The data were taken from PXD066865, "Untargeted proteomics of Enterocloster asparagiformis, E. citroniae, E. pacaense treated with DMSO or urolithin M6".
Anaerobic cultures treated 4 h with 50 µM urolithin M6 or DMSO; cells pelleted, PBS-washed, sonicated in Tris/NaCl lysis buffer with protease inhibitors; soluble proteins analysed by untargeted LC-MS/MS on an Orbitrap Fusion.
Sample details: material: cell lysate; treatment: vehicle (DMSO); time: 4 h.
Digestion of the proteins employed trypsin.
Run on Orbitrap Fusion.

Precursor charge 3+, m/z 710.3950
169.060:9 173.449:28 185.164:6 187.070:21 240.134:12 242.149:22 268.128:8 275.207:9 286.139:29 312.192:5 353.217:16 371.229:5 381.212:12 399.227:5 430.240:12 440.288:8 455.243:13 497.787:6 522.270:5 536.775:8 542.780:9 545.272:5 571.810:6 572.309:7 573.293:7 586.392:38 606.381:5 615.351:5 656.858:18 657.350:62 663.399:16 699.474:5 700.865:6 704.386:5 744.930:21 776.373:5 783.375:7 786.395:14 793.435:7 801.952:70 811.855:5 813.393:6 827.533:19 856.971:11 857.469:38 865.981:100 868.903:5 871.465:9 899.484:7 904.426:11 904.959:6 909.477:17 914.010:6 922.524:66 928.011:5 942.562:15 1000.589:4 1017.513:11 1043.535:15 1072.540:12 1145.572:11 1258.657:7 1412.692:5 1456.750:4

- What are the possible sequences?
  EGVIQNYNRIDGAIPTIKK [99%]

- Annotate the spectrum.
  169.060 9 b2-H2O
173.449 28 ?
185.164 6 ?
187.070 21 b2
240.134 12 ?
242.149 22 internal-IQ
268.128 8 b3-H2O
275.207 9 y2
286.139 29 b3
312.192 5 internal-IPT
353.217 16 ?
371.229 5 a4
381.212 12 b4-H2O
399.227 5 b4
430.240 12 ?
440.288 8 internal-PTIK
455.243 13 ?
497.787 6 ?
522.270 5 ?
536.775 8 ?
542.780 9 ?
545.272 5 ?
571.810 6 ?
572.309 7 ?
573.293 7 ?
586.392 38 y5
606.381 5 y11^2+
615.351 5 y16^3+
656.858 18 ?
657.350 62 ?
663.399 16 y12^2+
699.474 5 y6
700.865 6 ?
704.386 5 precursor-H2O^3+
744.930 21 y13^2+
776.373 5 ?
783.375 7 ?
786.395 14 ?
793.435 7 y14-NH3^2+
801.952 70 y14^2+
811.855 5 ?
813.393 6 ?
827.533 19 y8
856.971 11 y15-H2O^2+
857.469 38 y15-NH3^2+
865.981 100 y15^2+
868.903 5 ?
871.465 9 ?
899.484 7 ?
904.426 11 ?
904.959 6 ?
909.477 17 ?
914.010 6 y16-NH3^2+
922.524 66 y16^2+
928.011 5 ?
942.562 15 y9
1000.589 4 ?
1017.513 11 ?
1043.535 15 ?
1072.540 12 ?
1145.572 11 ?
1258.657 7 ?
1412.692 5 b13-H2O
1456.750 4 ?